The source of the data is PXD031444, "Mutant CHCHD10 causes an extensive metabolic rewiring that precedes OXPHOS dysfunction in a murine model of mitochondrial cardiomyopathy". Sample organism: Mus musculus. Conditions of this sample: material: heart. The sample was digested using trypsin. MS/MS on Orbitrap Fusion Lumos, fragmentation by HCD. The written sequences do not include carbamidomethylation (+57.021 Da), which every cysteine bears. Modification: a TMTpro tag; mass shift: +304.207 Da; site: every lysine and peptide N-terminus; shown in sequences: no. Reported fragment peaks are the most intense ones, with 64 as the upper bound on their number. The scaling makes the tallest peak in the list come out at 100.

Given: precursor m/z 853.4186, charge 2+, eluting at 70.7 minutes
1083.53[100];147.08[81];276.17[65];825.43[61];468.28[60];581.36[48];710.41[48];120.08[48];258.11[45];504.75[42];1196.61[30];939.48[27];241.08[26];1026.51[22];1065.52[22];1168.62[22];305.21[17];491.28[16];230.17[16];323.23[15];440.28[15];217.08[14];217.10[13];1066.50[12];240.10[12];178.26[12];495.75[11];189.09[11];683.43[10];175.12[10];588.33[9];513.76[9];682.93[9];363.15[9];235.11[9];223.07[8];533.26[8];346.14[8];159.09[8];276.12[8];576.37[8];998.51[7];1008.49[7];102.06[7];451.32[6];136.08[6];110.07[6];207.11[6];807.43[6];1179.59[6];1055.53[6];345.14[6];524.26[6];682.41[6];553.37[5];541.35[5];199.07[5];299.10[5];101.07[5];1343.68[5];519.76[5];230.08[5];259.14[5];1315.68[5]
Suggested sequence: YLEDNSGLFSEQ [0.99]
Monoisotopic mass: 1704.8167 Da
Mass error: +3.5 ppm
Share of listed intensity explained: 70%
Bond coverage: 11 of 11
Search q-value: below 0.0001
Protein match: Muscular LMNA-interacting protein (Mlip, Q5FW52)
Protein's organism: Mus musculus
Neutral mass: 1704.823 Da
Residues the ladder does not order: none
Annotated peaks:
immonium Q	101.07
immonium E	102.06
immonium F	120.08
immonium Y	136.08
y1	147.08
internal-SE-CO	189.09
internal-SE-H2O	199.07
internal-FS-CO	207.11
internal-SE	217.08
internal-FS-H2O	217.10
internal-DN	230.08
internal-FS	235.11
y2-H2O	258.11
y2	276.12
whole tag	305.21
y3-H2O	345.14
y3	363.15
a1	440.28
b1	468.28
a2	553.37
b2	581.36
a3	682.41
b3	710.41
b4-H2O	807.43
b4	825.43
b5	939.48
a6	998.51
b6-H2O	1008.49
b6	1026.51
a7	1055.53
b7-H2O	1065.52
b7-NH3	1066.50
b7	1083.53
a8	1168.62
b8-NH3	1179.59
b8	1196.61
a9	1315.68
b9	1343.68